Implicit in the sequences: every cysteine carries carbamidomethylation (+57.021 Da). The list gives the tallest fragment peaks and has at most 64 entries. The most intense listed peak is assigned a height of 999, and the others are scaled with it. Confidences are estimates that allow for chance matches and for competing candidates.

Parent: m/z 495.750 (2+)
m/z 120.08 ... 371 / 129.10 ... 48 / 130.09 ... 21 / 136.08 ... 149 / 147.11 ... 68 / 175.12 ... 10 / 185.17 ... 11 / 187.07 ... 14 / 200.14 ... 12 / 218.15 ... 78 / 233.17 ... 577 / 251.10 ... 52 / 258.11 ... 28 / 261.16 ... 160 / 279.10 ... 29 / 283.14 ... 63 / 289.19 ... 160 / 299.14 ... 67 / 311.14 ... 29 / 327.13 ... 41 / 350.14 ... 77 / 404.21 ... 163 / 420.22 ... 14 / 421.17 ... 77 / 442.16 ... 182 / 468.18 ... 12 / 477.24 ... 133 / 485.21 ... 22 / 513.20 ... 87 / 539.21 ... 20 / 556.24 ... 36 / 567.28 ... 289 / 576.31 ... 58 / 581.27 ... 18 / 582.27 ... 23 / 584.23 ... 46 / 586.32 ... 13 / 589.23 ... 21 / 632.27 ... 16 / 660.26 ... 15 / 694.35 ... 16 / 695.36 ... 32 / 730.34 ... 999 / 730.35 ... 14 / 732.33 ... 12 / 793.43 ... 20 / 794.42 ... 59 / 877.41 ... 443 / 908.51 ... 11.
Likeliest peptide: LFYYDAAK
Posterior probability: 99%
Also possible: none
Modifications: none | Monoisotopic mass: 989.4858 Da | Matched intensity: 88% | Backbone bonds with an ion: 7 of 7 | Precursor neutral mass: 989.485 Da
Fragment matches: 120.08 (immonium F) | 129.10 (y1-H2O+) | 130.09 (y1-NH3+) | 136.08 (immonium Y) | 147.11 (y1+) | 187.07 (int(DA)) | 200.14 (y2-H2O+) | 218.15 (y2+) | 233.17 (a2+) | 251.10 (int(YD-CO)) | 258.11 (int(DAA)) | 261.16 (b2+) | 279.10 (int(YD)) | 283.14 (int(FY-CO)) | 289.19 (y3+) | 299.14 (int(YY-CO)) | 311.14 (int(FY)) | 327.13 (int(YY)) | 350.14 (int(YDA)) | 404.21 (y4+) | 421.17 (int(YDAA)) | 442.16 (int(YYD)) | 513.20 (int(YYDA)) | 567.28 (y5+) | 589.23 (int(FYYD)) | 730.34 (y6+) | 877.41 (y7+)

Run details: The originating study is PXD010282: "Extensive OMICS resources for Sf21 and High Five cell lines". The study covers Spodoptera frugiperda and Trichoplusia ni. The sample: strain: High Five; material: cells; extract: tryptic peptides, high pH reversed-phase prefractionated; method: MaxQuant Andromeda peak list, HCD FTMS. The digest was prepared with trypsin. Where isotope peaks gave a fragment's charge, it was converted to its singly charged m/z.